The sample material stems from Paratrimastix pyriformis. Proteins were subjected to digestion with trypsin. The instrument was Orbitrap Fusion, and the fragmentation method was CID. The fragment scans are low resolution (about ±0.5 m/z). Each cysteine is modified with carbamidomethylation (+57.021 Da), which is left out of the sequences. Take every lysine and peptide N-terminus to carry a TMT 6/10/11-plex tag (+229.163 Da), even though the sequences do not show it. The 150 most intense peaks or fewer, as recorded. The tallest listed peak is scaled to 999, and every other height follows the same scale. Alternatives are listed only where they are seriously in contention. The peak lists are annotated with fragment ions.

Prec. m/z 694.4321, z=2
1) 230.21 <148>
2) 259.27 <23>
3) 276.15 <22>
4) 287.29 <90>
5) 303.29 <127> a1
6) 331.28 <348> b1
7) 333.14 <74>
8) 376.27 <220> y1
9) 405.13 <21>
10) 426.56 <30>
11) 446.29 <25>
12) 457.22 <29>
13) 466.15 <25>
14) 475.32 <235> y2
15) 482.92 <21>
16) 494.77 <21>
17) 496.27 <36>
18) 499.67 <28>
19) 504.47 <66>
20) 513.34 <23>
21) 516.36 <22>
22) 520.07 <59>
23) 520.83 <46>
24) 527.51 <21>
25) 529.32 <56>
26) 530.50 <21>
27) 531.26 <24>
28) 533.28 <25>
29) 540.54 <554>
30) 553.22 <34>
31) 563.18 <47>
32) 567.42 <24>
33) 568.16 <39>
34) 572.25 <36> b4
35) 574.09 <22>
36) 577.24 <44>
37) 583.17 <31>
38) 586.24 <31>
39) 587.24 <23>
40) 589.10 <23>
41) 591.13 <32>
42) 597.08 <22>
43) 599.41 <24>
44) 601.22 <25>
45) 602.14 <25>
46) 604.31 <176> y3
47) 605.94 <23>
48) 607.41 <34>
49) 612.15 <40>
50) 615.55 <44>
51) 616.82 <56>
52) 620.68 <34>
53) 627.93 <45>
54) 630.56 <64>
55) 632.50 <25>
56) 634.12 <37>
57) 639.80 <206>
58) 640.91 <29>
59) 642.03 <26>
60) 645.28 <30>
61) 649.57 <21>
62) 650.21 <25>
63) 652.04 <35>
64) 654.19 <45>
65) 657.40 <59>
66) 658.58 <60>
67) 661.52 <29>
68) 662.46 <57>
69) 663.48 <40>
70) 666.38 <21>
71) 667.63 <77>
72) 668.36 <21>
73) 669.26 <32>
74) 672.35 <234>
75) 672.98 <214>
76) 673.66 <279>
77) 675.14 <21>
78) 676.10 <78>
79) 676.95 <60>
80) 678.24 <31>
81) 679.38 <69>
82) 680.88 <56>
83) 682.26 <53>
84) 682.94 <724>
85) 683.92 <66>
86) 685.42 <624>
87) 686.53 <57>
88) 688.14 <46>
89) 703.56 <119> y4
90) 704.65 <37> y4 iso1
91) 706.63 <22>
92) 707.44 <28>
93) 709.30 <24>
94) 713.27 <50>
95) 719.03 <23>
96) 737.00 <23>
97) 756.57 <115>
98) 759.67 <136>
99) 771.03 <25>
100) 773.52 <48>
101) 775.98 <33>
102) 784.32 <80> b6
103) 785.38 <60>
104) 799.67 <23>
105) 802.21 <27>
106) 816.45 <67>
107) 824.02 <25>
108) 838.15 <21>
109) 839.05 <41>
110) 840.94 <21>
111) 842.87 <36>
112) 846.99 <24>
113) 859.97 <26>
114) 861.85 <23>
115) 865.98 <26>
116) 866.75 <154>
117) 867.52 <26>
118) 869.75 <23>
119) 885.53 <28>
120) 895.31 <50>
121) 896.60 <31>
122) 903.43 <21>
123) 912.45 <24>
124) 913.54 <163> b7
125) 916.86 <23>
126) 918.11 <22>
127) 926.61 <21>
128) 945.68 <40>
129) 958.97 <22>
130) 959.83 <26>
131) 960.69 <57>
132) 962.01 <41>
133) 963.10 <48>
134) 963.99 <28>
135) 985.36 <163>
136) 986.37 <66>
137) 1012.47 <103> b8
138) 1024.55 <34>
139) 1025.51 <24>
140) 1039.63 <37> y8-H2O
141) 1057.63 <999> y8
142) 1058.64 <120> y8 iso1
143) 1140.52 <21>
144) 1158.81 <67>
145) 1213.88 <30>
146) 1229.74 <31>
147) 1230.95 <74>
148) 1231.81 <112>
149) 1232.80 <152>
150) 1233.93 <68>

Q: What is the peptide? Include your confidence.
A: TPGSLVEVK, 0.99

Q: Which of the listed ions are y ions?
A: y1, y2, y3, y4 and y8.

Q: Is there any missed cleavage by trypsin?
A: No missed cleavages.

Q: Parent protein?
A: Alpha-trehalose-phosphate synthase (PAPYR_9110, A0ABQ8UDF5), residues 622 to 630 (shared; other genes: 1).

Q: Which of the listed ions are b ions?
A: b1, b4, b6, b7 and b8.